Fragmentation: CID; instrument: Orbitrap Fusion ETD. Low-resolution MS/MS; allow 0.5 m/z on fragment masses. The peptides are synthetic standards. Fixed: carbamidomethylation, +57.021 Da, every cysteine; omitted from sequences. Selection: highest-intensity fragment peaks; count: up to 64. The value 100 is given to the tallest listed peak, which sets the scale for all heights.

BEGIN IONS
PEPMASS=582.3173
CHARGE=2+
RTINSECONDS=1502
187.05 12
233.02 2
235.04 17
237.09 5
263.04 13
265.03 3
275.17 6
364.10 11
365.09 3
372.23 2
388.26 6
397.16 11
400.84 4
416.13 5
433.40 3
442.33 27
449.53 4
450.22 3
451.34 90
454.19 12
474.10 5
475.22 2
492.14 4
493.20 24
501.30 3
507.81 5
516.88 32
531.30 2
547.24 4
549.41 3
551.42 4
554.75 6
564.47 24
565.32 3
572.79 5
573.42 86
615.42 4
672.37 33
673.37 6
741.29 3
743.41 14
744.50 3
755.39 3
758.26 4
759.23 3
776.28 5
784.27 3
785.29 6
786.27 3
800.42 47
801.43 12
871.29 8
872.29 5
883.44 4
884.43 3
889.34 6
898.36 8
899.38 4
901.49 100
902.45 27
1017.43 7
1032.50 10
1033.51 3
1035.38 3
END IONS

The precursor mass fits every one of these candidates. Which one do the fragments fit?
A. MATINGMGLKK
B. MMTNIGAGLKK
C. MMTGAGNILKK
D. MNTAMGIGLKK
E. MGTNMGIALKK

C - MMTGAGNILKK. Tally of matched b and y ions: 8 for A, 14 for B, 20 for C, 9 for D and 8 for E.

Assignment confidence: very strong
Annotation: [(275.17, "y2 +KK"), (388.26, "y3 +L"), (501.30, "y4 +I"), (615.42, "y5 +N"), (672.37, "y6 +G"), (743.41, "y7 +A"), (372.23, "y7++"), (800.42, "y8 +G"), (400.84, "y8++"), (901.49, "y9 +T"), (451.34, "y9++"), (1032.50, "y10 +M"), (516.88, "y10++"), (263.04, "b2 +MM"), (364.10, "b3 +T"), (492.14, "b5 +GA"), (776.28, "b8 +GNI"), (889.34, "b9 +L"), (1017.43, "b10 +K"), (883.44, "y9-H2O"), (442.33, "y9-H2O++"), (474.10, "b5-H2O"), (758.26, "b8-H2O"), (871.29, "b9-H2O"), (235.04, "a2"), (573.42, "parent-H2O++"), (365.09, "b3 isotope"), (673.37, "y6 isotope"), (744.50, "y7 isotope"), (801.43, "y8 isotope"), (902.45, "y9 isotope"), (1033.51, "y10 isotope")]